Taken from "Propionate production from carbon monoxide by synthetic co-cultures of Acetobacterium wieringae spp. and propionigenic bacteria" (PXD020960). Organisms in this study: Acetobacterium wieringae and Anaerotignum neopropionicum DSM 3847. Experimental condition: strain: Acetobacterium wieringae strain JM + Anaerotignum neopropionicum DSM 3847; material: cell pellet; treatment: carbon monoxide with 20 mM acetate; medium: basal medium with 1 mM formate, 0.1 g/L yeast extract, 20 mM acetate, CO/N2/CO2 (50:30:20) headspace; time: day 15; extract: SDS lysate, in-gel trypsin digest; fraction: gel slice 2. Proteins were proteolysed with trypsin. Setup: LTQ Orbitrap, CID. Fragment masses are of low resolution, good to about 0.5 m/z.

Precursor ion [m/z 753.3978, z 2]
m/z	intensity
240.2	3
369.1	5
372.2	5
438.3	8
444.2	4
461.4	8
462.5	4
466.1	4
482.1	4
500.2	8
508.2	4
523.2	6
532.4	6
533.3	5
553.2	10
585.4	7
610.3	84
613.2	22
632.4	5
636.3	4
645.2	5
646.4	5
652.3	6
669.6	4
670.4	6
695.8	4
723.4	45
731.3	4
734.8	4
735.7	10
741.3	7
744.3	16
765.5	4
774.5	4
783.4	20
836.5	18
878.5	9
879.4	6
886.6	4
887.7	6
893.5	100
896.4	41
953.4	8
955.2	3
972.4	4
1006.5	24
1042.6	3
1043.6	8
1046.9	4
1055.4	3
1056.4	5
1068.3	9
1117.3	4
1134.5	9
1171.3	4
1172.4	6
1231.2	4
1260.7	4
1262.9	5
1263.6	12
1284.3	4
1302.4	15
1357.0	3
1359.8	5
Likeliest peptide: IEEQLGLLGDYAGK
Confidence in the match: near certain, 99%
Modified residues: none | Elemental formula: C67H108N16O23 | Monoisotopic mass: 1504.7773 Da | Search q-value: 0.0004 | From protein: Enolase (eno, A0A1F2PII7) | Position in protein: 409-422 | Measured neutral mass: 1504.781 Da | Residues whose order the peaks leave open: I1-E2, Y11-A12
Explained peaks:
m/z 553.2: y5
m/z 610.3: y6
m/z 723.4: y7
m/z 836.5: y8
m/z 893.5: y9
m/z 1006.5: y10
m/z 1134.5: y11
m/z 1263.6: y12
m/z 632.4: y12++
m/z 372.2: b3
m/z 500.2: b4
m/z 613.2: b5
m/z 670.4: b6
m/z 783.4: b7
m/z 896.4: b8
m/z 953.4: b9
m/z 1068.3: b10
m/z 1302.4: b12
m/z 1359.8: b13
m/z 482.1: b4-H2O
m/z 652.3: b6-H2O
m/z 765.5: b7-H2O
m/z 878.5: b8-H2O
m/z 585.4: a5
m/z 744.3: precursor-H2O++